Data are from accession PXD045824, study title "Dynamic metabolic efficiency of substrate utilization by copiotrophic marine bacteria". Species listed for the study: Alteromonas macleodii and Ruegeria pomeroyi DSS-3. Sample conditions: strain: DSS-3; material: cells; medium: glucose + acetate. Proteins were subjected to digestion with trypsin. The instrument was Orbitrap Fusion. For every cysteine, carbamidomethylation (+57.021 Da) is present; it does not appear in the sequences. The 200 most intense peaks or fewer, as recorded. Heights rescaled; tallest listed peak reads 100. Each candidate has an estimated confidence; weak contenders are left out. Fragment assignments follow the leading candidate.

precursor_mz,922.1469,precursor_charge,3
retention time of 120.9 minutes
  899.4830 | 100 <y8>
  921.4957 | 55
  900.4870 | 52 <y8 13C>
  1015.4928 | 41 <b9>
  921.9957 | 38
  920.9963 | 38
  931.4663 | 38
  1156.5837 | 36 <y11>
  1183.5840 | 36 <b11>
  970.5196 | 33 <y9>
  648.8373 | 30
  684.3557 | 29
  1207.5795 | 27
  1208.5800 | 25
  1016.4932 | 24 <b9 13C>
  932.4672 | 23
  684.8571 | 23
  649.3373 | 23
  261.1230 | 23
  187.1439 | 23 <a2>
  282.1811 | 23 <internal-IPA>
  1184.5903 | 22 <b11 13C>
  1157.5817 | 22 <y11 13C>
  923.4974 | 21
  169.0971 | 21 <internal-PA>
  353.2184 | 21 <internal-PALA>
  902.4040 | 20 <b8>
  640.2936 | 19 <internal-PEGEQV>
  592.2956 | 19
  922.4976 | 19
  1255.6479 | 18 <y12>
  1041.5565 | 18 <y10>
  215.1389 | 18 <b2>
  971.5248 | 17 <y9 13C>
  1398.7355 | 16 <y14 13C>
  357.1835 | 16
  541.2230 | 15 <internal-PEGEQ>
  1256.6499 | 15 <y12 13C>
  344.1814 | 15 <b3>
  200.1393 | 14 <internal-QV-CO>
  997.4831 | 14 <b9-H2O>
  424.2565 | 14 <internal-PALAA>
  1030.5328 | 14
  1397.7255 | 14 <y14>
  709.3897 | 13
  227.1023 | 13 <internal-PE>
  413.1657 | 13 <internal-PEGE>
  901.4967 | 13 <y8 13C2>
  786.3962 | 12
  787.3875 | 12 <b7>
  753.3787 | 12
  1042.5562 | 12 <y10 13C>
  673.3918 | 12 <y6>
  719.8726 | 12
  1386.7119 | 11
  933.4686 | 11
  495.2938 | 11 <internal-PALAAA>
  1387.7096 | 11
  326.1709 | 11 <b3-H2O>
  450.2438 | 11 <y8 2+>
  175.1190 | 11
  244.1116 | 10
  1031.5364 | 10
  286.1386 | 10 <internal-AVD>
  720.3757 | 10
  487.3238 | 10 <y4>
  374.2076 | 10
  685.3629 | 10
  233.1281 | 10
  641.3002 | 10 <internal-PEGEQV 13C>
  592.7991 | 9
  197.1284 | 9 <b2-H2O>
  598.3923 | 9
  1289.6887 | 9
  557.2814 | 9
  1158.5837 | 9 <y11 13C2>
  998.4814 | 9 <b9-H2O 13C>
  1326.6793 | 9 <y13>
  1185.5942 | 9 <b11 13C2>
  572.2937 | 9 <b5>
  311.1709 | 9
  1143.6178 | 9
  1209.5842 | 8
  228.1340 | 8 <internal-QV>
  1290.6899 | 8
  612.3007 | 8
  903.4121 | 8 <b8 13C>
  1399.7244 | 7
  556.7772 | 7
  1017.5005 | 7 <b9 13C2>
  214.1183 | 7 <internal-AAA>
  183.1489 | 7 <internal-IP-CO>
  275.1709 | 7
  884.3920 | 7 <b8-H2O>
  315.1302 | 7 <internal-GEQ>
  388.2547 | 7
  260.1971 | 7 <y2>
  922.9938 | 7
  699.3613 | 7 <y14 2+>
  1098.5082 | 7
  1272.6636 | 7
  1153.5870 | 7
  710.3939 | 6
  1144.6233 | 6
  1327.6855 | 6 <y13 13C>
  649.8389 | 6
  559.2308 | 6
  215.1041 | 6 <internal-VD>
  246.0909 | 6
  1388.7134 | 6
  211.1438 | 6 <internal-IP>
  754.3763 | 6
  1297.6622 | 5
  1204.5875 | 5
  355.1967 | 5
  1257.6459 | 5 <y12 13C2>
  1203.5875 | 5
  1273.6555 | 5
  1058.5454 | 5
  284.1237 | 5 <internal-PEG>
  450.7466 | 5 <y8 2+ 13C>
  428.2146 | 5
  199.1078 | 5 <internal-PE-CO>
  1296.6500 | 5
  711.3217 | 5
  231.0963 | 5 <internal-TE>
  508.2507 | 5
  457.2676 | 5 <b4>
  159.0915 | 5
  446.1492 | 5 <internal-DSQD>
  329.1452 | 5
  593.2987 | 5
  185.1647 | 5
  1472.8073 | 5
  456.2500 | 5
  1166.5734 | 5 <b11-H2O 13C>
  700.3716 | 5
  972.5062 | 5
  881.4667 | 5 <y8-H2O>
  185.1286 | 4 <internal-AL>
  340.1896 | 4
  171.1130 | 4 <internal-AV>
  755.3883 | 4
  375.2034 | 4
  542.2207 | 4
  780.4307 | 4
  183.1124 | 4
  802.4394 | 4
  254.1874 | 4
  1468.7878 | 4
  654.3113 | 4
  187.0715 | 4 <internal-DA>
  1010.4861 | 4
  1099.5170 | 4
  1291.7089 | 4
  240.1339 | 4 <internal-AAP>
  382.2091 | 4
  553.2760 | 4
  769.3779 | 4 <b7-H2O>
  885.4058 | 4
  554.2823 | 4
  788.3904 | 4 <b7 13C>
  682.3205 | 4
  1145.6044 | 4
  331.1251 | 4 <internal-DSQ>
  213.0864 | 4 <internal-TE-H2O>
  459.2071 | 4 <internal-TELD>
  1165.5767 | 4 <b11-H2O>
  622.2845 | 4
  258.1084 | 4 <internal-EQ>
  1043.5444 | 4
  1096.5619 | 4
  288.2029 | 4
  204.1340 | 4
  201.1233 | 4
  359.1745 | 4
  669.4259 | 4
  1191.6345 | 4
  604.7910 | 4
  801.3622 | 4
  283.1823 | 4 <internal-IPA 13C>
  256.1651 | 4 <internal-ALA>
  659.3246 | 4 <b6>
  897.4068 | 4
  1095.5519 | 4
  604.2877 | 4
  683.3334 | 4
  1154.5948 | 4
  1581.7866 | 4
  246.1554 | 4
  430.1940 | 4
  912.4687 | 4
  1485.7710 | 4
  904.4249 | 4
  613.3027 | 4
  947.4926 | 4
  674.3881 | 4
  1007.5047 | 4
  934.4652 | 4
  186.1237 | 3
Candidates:
1) LTELDSQDIPALAAAVDAAPEGEQVIK (prob. 0.99)
Formula: C120H198N30O44
Calculated monoisotopic mass: 2763.4178 Da
Precursor mass error: +0.4 ppm
Protein: Tellurite resistance protein (SPO2986, Q5LP64)
Protein positions: 188-214
Organism: Ruegeria pomeroyi
Order not shown by the fragments: L1-T2, P10-A11, L12-A13, P20-E21, G22-E23, Q24-V25, I26-K27